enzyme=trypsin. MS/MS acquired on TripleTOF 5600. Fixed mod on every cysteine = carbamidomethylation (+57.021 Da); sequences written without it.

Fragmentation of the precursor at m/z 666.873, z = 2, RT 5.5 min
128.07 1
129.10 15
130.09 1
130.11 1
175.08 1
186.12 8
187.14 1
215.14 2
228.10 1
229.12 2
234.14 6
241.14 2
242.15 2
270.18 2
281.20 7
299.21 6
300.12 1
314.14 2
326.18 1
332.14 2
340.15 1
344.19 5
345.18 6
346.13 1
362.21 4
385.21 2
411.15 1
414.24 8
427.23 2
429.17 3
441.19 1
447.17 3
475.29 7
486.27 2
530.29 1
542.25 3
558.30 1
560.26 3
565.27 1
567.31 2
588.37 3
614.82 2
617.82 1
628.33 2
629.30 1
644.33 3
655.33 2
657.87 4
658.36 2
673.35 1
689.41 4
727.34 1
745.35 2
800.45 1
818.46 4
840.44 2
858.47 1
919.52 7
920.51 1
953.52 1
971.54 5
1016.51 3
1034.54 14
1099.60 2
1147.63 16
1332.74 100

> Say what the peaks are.
prec (1332.74); y10 (1147.63); y1-H2O (129.10); y9 (1034.54); b4 (414.24); b2 (186.12); y8 (919.52); y4 (475.29); b3-H2O (281.20); y2 (234.14); b3 (299.21); y3-NH3 (345.18); b9 (971.54); y3-H2O (344.19); y3 (362.21); prec-H2O 2+ (657.87); y6 (689.41); y7 (818.46); b6 (644.33); internal-DTET (447.17); y9-H2O (1016.51); y5 (588.37); internal-TL (215.14); prec-NH3 2+ (658.36); internal-LQ (242.15); internal-LD (229.12); b8-H2O (840.44); b9 2+ (486.27); b10 (1099.60); y7-H2O (800.45); b9-H2O (953.52); internal-DTE (346.13); y1-NH3 (130.09); internal-TL-CO (187.14)

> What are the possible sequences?
* GKLDTETLLQSK (99%)

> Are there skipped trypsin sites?
1; cleavage was missed after K2.

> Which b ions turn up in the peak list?
b2, b3, b4, b6, b9 and b10.

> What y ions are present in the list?
y2, y3, y4, y5, y6, y7, y8, y9 and y10.